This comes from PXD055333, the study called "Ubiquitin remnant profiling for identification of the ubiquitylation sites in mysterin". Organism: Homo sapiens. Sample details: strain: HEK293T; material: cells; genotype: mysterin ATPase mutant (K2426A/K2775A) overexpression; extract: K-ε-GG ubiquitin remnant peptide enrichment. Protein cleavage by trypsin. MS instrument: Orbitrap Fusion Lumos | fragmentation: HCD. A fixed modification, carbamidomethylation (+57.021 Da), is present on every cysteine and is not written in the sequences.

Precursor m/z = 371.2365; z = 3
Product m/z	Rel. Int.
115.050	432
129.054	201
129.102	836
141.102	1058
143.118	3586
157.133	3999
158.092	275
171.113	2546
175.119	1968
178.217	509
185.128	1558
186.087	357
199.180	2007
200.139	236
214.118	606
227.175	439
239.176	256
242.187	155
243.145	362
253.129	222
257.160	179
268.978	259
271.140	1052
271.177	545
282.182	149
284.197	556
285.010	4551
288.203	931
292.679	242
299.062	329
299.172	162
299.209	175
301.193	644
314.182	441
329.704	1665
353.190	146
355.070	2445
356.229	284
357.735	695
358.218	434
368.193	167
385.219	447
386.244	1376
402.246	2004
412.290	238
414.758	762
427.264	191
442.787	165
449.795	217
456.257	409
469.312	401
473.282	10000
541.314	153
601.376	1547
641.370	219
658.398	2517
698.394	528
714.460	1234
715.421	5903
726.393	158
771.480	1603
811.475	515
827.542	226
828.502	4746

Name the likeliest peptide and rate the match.
* VAILK(+114.04)ANLR	0.99

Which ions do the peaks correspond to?
a2 (143.118) | int. AI-CO (157.133) | y1-NH3 (158.092) | b2 (171.113) | y1 (175.119) | int. AI (185.128) | int. AN (186.087) | int. IL-CO (199.180) | int. IL (227.175) | y2-NH3 (271.177) | b3 (284.197) | y2 (288.203) | int. ANL (299.172) | int. K(+114.04)A (314.182) | int. LK(+114.04) (356.229) | y5 2+ (358.218) | y3-NH3 (385.219) | y3 (402.246) | y6 2+ (414.758) | int. LK(+114.04)A (427.264) | y4-NH3 (456.257) | int. ILK(+114.04) (469.312) | y4 (473.282) | y5-NH3 (698.394) | y5 (715.421) | y6-NH3 (811.475) | y6 (828.502)

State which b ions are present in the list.
b2 and b3.

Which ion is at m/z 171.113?
m/z 171.113 corresponds to b2, i.e. the first 2 residues (VA), charge 1+.

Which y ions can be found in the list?
y1, y2, y3, y4, y5 and y6.

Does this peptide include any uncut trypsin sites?
No, none.